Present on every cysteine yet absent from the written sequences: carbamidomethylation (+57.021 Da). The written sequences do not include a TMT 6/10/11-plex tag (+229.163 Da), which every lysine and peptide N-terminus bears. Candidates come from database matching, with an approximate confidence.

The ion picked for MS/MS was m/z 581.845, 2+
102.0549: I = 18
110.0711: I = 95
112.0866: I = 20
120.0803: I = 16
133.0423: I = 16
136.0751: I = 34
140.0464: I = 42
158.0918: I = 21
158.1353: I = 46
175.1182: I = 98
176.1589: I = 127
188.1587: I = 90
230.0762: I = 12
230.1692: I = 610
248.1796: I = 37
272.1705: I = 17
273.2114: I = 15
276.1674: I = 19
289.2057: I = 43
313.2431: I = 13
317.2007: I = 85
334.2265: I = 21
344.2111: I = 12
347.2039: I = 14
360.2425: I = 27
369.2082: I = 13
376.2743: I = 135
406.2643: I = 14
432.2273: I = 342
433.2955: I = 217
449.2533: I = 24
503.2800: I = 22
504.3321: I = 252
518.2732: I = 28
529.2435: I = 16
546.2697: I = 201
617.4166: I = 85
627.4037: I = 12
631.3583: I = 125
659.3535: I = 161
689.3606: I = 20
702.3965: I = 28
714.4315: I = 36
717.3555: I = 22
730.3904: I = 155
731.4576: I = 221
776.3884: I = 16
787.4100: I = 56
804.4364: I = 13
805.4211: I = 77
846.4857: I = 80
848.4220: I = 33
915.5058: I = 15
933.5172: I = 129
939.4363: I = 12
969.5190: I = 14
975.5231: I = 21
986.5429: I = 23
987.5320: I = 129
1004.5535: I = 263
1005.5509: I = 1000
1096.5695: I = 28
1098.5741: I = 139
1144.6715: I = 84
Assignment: SDNLAGK
Probability correct: 0.99
Chemical formula: C44[13C]8H89N11[15N]2O16; Intensity explained: 50%; Cleavages seen: 6 of 6; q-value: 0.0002; Taxon: Nematostella vectensis; Residues whose order the peaks leave open: none
Ion assignments: 376.2743 -> y1, 433.2955 -> y2, 504.3321 -> y3, 617.4166 -> y4, 731.4576 -> y5, 846.4857 -> y6, 317.2007 -> b1, 432.2273 -> b2, 546.2697 -> b3, 659.3535 -> b4, 730.3904 -> b5, 787.4100 -> b6, 714.4315 -> y5-NH3, 529.2435 -> b3-NH3, 289.2057 -> a1, 518.2732 -> a3, 631.3583 -> a4, 702.3965 -> a5, 230.1692 -> whole tag

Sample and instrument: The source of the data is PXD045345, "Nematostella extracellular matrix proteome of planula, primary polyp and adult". The biological source of the sample is Nematostella vectensis. Experimental condition: material: decellularized mesoglea (extracellular matrix). Proteins were cut into peptides with trypsin. The measurements were made on Q Exactive.